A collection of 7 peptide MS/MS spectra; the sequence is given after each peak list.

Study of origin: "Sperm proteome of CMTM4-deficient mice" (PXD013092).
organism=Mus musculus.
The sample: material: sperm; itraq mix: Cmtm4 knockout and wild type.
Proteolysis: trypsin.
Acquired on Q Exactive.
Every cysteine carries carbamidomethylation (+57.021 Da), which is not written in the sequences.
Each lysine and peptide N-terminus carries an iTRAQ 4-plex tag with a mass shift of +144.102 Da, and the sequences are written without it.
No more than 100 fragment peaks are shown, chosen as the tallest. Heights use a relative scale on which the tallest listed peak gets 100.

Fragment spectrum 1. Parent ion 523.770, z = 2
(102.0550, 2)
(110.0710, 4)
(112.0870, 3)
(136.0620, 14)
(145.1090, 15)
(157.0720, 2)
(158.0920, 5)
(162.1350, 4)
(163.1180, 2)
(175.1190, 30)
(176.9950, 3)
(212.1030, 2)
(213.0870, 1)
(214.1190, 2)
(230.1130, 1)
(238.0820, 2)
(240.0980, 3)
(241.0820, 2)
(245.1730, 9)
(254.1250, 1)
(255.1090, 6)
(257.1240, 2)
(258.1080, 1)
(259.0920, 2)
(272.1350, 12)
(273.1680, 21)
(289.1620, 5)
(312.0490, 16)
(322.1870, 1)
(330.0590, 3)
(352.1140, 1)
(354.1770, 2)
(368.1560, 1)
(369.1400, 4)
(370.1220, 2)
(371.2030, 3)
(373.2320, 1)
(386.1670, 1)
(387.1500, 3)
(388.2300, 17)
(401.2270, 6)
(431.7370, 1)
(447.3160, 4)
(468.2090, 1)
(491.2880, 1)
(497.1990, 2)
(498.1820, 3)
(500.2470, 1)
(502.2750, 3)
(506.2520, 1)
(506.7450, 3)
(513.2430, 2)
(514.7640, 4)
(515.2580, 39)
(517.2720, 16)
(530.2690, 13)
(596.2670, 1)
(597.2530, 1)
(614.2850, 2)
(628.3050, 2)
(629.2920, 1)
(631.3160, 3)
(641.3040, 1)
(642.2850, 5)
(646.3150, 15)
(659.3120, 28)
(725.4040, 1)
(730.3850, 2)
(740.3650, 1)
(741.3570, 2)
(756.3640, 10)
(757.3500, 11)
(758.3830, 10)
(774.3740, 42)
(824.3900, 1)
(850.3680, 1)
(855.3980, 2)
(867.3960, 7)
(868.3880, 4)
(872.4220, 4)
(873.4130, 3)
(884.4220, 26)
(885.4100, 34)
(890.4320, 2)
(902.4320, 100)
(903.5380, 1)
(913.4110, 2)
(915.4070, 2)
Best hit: QQEEVNR
Match confidence: firm, 99%
Ions assigned:
175.1190: y1+
289.1620: y2+
388.2300: y3+
517.2720: y4+
646.3150: y5+
774.3740: y6+
273.1680: b1+
401.2270: b2+
530.2690: b3+
659.3120: b4+
758.3830: b5+
872.4220: b6+
158.0920: y1-NH3+
272.1350: y2-NH3+
371.2030: y3-NH3+
500.2470: y4-NH3+
628.3050: y5-H2O+
629.2920: y5-NH3+
756.3640: y6-H2O+
757.3500: y6-NH3+
513.2430: b3-NH3+
641.3040: b4-H2O+
642.2850: b4-NH3+
740.3650: b5-H2O+
741.3570: b5-NH3+
855.3980: b6-NH3+
245.1730: a1+
373.2320: a2+
502.2750: a3+
631.3160: a4+
730.3850: a5+
514.7640: precursor-H2O++
515.2580: precursor-NH3++
214.1190: int(VN)
230.1130: int(QE-CO)
240.0980: int(QE-H2O)
241.0820: int(EE-H2O)
258.1080: int(QE)
259.0920: int(EE)
369.1400: int(QEE-H2O)
387.1500: int(QEE)
102.0550: imm E
112.0870: imm R-NH3
145.1090: cleaved tag

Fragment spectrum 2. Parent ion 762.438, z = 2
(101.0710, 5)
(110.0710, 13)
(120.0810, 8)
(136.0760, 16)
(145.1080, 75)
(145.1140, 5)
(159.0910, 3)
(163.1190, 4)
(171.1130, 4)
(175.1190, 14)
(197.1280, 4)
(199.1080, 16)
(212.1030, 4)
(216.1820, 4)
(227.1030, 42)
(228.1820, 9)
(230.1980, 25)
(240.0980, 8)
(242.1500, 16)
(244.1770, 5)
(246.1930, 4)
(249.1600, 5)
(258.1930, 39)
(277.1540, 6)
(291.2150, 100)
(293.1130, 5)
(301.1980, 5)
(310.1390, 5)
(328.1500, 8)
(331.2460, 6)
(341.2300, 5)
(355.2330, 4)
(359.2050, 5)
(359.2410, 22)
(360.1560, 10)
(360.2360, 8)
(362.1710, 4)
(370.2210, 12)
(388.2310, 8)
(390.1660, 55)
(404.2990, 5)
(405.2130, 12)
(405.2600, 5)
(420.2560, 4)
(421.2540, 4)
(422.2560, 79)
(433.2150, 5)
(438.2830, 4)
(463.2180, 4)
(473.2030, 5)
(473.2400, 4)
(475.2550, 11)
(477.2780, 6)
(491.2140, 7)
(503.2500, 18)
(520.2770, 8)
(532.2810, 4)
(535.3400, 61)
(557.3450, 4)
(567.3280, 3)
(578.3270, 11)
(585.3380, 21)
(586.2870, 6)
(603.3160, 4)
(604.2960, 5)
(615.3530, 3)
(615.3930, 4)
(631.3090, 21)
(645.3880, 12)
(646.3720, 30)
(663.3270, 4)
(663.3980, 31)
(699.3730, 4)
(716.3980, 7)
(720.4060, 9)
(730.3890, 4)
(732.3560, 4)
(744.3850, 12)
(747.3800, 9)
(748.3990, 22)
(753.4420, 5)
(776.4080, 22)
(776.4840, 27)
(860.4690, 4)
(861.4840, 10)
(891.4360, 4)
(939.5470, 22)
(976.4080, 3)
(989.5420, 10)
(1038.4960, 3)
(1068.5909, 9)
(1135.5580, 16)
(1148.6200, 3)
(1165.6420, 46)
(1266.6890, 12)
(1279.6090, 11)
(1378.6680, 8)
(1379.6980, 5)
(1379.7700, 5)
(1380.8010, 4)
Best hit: LTPEYLQLMK
Match confidence: firm, 99%
Ions assigned:
291.2150: y1+
422.2560: y2+
535.3400: y3+
663.3980: y4+
776.4840: y5+
939.5470: y6+
1068.5909: y7+
1165.6420: y8+
1266.6890: y9+
258.1930: b1+
359.2410: b2+
585.3380: b4+
748.3990: b5+
861.4840: b6+
989.5420: b7+
645.3880: y4-H2O+
646.3720: y4-NH3+
1148.6200: y8-NH3+
341.2300: b2-H2O+
438.2830: b3-H2O+
567.3280: b4-H2O+
730.3890: b5-H2O+
230.1980: a1+
331.2460: a2+
557.3450: a4+
720.4060: a5+
753.4420: precursor-H2O++
171.1130: int(TP-CO)
199.1080: int(TP)
227.1030: int(PE)
242.1500: int(LQ)
249.1600: int(YL-CO)
277.1540: int(YL)
293.1130: int(EY)
310.1390: int(TPE-H2O)
328.1500: int(TPE)
355.2330: int(LQL)
390.1660: int(PEY)
405.2130: int(YLQ)
491.2140: int(TPEY)
503.2500: int(PEYL)
631.3090: int(PEYLQ)
101.0710: imm Q
136.0760: imm Y
145.1080: cleaved tag

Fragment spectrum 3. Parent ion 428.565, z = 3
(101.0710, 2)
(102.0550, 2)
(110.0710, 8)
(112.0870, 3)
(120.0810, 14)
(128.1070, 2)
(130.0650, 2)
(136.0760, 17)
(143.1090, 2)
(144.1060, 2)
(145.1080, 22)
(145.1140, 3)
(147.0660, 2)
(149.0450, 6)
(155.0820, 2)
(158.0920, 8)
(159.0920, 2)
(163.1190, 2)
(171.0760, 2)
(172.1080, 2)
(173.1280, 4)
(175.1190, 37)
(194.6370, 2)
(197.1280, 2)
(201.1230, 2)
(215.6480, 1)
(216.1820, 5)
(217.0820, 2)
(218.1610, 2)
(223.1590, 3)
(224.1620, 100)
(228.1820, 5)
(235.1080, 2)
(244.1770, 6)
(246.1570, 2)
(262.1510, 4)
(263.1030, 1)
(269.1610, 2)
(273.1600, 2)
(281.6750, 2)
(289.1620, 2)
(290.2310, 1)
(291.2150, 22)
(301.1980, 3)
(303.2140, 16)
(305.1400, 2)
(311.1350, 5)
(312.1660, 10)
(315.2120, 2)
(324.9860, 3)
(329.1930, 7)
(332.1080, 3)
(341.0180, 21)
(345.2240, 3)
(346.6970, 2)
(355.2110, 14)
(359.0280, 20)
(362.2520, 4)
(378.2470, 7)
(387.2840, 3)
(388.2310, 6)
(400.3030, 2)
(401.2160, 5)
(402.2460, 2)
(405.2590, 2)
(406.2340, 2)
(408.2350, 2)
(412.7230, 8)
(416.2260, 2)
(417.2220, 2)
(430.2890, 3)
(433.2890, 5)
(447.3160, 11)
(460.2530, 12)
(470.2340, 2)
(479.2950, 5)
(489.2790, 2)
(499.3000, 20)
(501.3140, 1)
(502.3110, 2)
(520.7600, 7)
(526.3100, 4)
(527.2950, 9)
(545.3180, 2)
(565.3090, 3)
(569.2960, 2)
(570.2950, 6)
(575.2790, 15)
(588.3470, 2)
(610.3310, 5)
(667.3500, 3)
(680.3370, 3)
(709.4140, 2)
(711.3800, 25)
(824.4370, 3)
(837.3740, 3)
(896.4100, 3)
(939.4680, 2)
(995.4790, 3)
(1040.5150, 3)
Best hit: VTDDFDKR
Match confidence: firm, 99%
Ions assigned:
175.1190: y1+
447.3160: y2+
224.1620: y2++
281.6750: y3++
709.4140: y4+
355.2110: y4++
824.4370: y5+
412.7230: y5++
939.4680: y6+
470.2340: y6++
1040.5150: y7+
520.7600: y7++
244.1770: b1+
345.2240: b2+
460.2530: b3+
575.2790: b4+
837.3740: b6+
158.0920: y1-NH3+
430.2890: y2-NH3+
215.6480: y2-NH3++
545.3180: y3-NH3+
273.1600: y3-NH3++
346.6970: y4-NH3++
216.1820: a1+
217.0820: int(TD)
235.1080: int(DF-CO)
263.1030: int(DF)
332.1080: int(TDD)
388.2310: int(DK)
112.0870: imm R-NH3
120.0810: imm F
145.1080: cleaved tag

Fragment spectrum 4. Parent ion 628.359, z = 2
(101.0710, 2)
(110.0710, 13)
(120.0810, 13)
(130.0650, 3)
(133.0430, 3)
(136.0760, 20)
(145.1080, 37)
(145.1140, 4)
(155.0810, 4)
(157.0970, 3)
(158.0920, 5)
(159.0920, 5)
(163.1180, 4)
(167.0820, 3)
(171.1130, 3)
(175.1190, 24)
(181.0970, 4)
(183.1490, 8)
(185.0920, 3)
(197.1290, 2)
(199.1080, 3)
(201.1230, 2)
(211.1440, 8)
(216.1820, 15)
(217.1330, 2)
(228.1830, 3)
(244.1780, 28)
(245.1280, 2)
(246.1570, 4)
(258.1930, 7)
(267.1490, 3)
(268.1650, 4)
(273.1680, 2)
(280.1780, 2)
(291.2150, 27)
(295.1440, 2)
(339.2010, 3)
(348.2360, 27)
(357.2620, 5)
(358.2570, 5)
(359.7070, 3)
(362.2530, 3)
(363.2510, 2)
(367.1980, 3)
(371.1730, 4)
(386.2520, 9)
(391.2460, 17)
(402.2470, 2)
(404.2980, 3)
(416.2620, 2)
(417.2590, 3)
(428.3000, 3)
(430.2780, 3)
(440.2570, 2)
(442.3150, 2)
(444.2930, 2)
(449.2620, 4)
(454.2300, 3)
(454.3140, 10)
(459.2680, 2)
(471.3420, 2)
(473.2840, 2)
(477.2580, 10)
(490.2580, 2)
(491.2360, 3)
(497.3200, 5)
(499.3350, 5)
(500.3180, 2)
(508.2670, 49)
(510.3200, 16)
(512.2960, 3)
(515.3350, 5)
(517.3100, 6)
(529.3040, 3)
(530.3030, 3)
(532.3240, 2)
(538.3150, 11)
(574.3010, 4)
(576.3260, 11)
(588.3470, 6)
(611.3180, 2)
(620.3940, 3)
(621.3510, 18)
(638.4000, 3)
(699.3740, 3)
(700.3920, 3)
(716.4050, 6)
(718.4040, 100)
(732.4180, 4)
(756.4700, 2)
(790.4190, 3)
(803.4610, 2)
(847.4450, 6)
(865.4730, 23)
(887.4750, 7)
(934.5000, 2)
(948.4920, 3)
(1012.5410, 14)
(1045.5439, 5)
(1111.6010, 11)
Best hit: VFFPLCGK
Match confidence: firm, 99%
Ions assigned:
291.2150: y1+
348.2360: y2+
508.2670: y3+
621.3510: y4+
718.4040: y5+
359.7070: y5++
865.4730: y6+
1012.5410: y7+
244.1780: b1+
391.2460: b2+
538.3150: b3+
490.2580: y3-H2O+
491.2360: y3-NH3+
216.1820: a1+
363.2510: a2+
510.3200: a3+
183.1490: int(PL-CO)
211.1440: int(PL)
217.1330: int(FP-CO)
245.1280: int(FP)
267.1490: int(FF-CO)
295.1440: int(FF)
371.1730: int(PLC)
120.0810: imm F
133.0430: imm C(cam)
145.1080: cleaved tag

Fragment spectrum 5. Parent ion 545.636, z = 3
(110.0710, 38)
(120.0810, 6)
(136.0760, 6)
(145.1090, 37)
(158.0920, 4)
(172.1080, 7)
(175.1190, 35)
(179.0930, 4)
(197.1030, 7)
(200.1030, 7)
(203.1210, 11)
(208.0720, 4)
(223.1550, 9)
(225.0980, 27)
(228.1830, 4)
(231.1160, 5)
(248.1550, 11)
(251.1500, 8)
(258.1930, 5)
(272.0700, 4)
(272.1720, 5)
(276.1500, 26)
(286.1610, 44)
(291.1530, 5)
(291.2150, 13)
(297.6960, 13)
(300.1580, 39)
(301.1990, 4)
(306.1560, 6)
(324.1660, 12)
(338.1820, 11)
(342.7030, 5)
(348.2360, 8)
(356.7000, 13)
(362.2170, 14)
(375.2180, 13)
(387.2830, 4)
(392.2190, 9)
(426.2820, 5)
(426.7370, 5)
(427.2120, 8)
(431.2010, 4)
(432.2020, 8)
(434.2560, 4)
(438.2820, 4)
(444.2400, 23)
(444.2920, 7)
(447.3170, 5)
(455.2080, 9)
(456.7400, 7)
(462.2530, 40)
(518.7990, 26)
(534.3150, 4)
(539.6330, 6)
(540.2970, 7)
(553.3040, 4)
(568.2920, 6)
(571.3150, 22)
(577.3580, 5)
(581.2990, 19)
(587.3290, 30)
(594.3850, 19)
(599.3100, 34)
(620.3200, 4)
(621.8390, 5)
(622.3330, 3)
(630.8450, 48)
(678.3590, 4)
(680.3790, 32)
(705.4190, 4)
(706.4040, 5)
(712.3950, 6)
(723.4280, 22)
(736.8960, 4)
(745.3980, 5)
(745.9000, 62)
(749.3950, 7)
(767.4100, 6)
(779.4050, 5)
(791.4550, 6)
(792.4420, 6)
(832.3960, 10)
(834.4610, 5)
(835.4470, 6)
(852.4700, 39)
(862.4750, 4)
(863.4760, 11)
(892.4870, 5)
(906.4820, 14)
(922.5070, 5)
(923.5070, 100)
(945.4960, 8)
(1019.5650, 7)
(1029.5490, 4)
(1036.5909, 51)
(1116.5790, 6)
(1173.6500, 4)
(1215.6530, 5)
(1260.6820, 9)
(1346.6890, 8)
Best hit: MVSHLAEEFKR
Match confidence: firm, 99%
Ions assigned:
175.1190: y1+
447.3170: y2+
594.3850: y3+
297.6960: y3++
723.4280: y4+
362.2170: y4++
852.4700: y5+
426.7370: y5++
923.5070: y6+
1036.5909: y7+
518.7990: y7++
1173.6500: y8+
587.3290: y8++
1260.6820: y9+
630.8450: y9++
680.3790: y10++
276.1500: b1+
375.2180: b2+
462.2530: b3+
599.3100: b4+
300.1580: b4++
712.3950: b5+
356.7000: b5++
392.2190: b6++
456.7400: b7++
158.0920: y1-NH3+
577.3580: y3-NH3+
705.4190: y4-H2O+
706.4040: y4-NH3+
834.4610: y5-H2O+
835.4470: y5-NH3+
906.4820: y6-NH3+
1019.5650: y7-NH3+
621.8390: y9-H2O++
622.3330: y9-NH3++
444.2400: b3-H2O+
581.2990: b4-H2O+
291.1530: b4-H2O++
248.1550: a1+
434.2560: a3+
571.3150: a4+
539.6330: precursor-H2O+++
197.1030: int(SH-CO)
223.1550: int(HL-CO)
225.0980: int(SH)
251.1500: int(HL)
306.1560: int(VSH-H2O)
324.1660: int(VSH)
338.1820: int(SHL)
678.3590: int(EEFK)
110.0710: imm H
120.0810: imm F
145.1090: cleaved tag

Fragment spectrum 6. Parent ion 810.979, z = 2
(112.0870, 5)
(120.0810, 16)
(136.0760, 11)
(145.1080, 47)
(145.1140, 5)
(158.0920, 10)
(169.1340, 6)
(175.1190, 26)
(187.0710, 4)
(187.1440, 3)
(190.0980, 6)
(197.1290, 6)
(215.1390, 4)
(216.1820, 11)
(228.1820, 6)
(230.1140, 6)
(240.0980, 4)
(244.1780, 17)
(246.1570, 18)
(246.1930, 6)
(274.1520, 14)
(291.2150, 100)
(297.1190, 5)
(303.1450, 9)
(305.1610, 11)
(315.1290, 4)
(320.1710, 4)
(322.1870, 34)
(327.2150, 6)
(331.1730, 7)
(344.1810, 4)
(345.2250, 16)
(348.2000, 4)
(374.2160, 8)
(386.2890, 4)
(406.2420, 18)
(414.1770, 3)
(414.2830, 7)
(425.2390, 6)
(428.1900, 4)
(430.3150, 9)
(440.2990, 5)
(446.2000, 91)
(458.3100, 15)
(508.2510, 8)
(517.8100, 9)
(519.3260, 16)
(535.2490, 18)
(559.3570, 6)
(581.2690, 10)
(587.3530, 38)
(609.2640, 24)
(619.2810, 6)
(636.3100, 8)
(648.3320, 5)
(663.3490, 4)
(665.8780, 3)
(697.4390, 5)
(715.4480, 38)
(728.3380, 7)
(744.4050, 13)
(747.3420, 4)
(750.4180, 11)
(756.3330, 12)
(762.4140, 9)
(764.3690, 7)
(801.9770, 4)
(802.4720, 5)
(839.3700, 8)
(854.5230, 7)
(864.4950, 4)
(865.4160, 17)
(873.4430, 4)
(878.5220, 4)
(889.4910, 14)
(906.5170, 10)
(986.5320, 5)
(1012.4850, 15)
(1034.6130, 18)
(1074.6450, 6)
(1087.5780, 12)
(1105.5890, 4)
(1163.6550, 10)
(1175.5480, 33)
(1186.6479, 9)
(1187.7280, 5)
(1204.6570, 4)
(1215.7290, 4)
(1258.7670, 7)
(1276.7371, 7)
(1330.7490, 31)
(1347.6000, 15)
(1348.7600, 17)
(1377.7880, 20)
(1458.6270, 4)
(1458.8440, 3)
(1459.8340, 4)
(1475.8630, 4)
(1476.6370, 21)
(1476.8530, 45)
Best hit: VTLEYRPVIDK
Match confidence: firm, 99%
Ions assigned:
291.2150: y1+
406.2420: y2+
519.3260: y3+
715.4480: y5+
1034.6130: y7+
517.8100: y7++
1163.6550: y8+
1276.7371: y9+
1377.7880: y10+
244.1780: b1+
345.2250: b2+
458.3100: b3+
587.3530: b4+
750.4180: b5+
906.5170: b6+
1215.7290: b9+
1330.7490: b10+
665.8780: b10++
697.4390: y5-H2O+
854.5230: y6-NH3+
327.2150: b2-H2O+
440.2990: b3-H2O+
889.4910: b6-NH3+
216.1820: a1+
430.3150: a3+
559.3570: a4+
878.5220: a6+
1187.7280: a9+
801.9770: precursor-H2O++
802.4720: precursor-NH3++
344.1810: int(TLE)
425.2390: int(PVID)
112.0870: imm R-NH3
136.0760: imm Y
145.1080: cleaved tag

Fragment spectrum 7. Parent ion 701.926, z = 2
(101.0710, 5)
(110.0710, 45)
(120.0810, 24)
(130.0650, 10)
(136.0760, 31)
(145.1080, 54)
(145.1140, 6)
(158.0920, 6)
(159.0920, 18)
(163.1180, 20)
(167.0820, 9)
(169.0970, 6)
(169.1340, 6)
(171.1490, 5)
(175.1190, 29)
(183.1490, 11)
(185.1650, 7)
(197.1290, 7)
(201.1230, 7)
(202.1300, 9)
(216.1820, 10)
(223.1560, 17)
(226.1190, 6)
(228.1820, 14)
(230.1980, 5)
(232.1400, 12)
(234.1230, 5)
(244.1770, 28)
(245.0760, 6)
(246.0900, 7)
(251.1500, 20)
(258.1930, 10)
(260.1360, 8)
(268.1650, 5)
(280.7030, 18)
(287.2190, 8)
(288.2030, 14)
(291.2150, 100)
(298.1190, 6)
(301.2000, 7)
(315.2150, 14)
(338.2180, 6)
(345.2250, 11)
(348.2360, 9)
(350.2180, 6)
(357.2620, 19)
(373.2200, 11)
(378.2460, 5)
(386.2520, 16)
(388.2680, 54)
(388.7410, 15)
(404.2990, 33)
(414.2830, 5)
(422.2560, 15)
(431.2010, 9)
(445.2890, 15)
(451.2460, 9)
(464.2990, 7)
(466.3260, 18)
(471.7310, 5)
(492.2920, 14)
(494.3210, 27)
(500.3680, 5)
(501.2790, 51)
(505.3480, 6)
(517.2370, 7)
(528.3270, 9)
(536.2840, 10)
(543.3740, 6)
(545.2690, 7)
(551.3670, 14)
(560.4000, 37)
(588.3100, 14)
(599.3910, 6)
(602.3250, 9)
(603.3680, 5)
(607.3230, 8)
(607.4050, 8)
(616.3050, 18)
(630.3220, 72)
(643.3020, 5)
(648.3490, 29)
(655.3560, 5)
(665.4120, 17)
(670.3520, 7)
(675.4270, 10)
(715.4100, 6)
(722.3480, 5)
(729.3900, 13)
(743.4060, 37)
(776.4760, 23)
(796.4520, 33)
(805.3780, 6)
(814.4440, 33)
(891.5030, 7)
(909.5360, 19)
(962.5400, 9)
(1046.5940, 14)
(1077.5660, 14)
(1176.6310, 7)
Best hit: VIHIMNFLK
Match confidence: firm, 99%
Ions assigned:
291.2150: y1+
404.2990: y2+
551.3670: y3+
665.4120: y4+
796.4520: y5+
909.5360: y6+
1046.5940: y7+
244.1770: b1+
357.2620: b2+
494.3210: b3+
607.4050: b4+
216.1820: a1+
466.3260: a3+
110.0710: imm H
120.0810: imm F
145.1080: cleaved tag